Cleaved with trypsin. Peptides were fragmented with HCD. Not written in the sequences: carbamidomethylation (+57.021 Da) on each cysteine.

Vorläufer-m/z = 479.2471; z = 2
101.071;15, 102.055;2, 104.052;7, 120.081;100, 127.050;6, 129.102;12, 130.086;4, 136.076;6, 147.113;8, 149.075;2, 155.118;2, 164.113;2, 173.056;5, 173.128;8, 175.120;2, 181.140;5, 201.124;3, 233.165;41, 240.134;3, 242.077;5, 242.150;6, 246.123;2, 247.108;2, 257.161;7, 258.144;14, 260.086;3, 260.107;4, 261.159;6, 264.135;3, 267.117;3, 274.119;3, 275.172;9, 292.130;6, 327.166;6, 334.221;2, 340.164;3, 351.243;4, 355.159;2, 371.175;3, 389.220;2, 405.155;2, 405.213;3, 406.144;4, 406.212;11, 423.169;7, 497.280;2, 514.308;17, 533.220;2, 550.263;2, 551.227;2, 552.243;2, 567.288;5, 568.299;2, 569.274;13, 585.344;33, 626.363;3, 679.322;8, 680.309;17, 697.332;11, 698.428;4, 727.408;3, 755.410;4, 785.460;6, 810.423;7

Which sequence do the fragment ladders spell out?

The precursor at m/z 479.2471, charge 2+, has a neutral mass of 956.480 Da.

y series (read from the C-terminus; start 19.018, water plus a proton):
y1 147.113: +128.095 = K
y2 275.172: +128.059 = Q
y3 406.212: +131.040 = M
y4 569.274: +163.062 = Y
y5 697.332: +128.058 = Q
y6 810.423: +113.091 = L/I
Final y -> MH+: 147.06 = F

Here is the b series, read from the N-terminus and starting from a proton (1.007):
b2 261.159: +260.152 = a gap that fits F + L/I (order open)
b3 389.220: +128.061 = Q

Match = FLQYMQK, mass (calc.) = 956.479 Da. The ladders do not distinguish L from I.

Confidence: confident
Matched peaks:
mz,ion
147.113,y1+
275.172,y2+
406.212,y3+
569.274,y4+
697.332,y5+
810.423,y6+
261.159,b2+
389.220,b3+
129.102,y1-H2O+
130.086,y1-NH3+
257.161,y2-H2O+
258.144,y2-NH3+
552.243,y4-NH3+
680.309,y5-NH3+
233.165,a2+
242.150,int. LQ
260.107,int. MQ
264.135,int. QY-CO
292.130,int. QY
405.213,int. LQY
423.169,int. QYM
551.227,int. QYMQ
101.071,Imm-Q
104.052,Imm-M
120.081,Imm-F
136.076,Imm-Y